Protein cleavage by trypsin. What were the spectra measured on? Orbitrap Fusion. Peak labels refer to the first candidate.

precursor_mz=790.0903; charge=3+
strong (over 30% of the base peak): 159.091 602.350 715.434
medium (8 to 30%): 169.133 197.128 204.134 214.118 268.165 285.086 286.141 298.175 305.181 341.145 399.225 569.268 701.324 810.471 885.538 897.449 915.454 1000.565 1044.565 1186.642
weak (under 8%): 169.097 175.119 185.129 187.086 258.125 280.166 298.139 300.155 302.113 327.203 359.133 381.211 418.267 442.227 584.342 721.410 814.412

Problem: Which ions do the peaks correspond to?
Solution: 204.134 y2 | 305.181 y3 | 418.267 y4 | 602.350 y6 | 715.434 y7 | 885.538 y9 | 1000.565 y10 | 1186.642 y11 | 214.118 b3 | 327.203 b4 | 442.227 b5 | 701.324 b7 | 814.412 b8 | 915.454 b9 | 584.342 y6-18 | 897.449 b9-18 | 169.133 internal PV-28 | 185.129 internal AL | 197.128 internal PV | 258.125 internal AW | 268.165 internal PVA | 280.166 internal TPV-18 | 286.141 internal DGI | 298.175 internal TPV | 300.155 internal ALD | 302.113 internal WD | 359.133 internal WDG | 399.225 internal DGII | 569.268 internal PVAWD | 159.091 imm(W)

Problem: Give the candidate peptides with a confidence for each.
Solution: AAALDC[+57.0215]VLTPVAWDGIIPSLTGK
Assignment confidence: 0.99
Other candidates: n/a

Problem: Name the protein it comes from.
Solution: Polar amino acid uptake family ABC transporter, periplasmic substrate-binding protein (SPOA0069, Q5LLF8, Ruegeria pomeroyi), residues 61 to 83.

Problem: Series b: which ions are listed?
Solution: b3, b4, b5, b7, b8 and b9.

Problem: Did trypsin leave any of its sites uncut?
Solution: Missed cleavages: none.

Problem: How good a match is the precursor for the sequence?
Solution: Since the calculated m/z is 790.0909, the error works out to -0.7 ppm.